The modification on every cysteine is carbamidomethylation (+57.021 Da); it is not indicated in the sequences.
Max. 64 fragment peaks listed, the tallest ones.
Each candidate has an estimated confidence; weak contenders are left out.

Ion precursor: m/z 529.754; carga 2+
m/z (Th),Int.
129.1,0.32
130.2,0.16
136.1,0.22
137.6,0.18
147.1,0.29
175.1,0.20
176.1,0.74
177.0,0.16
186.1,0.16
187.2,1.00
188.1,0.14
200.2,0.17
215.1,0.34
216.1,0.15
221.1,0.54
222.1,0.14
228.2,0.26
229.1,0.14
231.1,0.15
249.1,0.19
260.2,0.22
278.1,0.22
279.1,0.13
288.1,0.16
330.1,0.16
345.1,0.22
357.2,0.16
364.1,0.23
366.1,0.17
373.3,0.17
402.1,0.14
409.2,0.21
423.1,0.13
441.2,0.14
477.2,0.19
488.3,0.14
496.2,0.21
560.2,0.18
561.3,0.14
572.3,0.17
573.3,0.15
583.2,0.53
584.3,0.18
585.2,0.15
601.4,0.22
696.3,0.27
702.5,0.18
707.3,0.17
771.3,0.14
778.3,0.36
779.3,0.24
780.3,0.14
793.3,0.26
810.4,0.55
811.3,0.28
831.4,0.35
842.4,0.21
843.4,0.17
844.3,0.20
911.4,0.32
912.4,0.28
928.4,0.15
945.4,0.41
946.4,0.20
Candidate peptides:
1. FTNLSSMMK (prob. 0.99)
Modified residues: none
Measured neutral mass: 1057.493 Da
Stretches of unproven order: none
Matched peaks: 147.1 y1, 278.1 y2, 409.2 y3, 496.2 y4, 583.2 y5, 696.3 y6, 810.4 y7, 911.4 y8, 249.1 b2, 129.1 y1-H2O, 793.3 y7-NH3, 231.1 b2-H2O, 345.1 b3-H2O, 221.1 a2, 584.3 y5 isotope, 811.3 y7 isotope

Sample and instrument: Material from Trichodesmium erythraeum IMS101 was analysed. Sample conditions: strain: IMS101. The proteins had been digested by trypsin. MS/MS acquired on Orbitrap Fusion. Expect fragment mass errors of up to 0.5 m/z.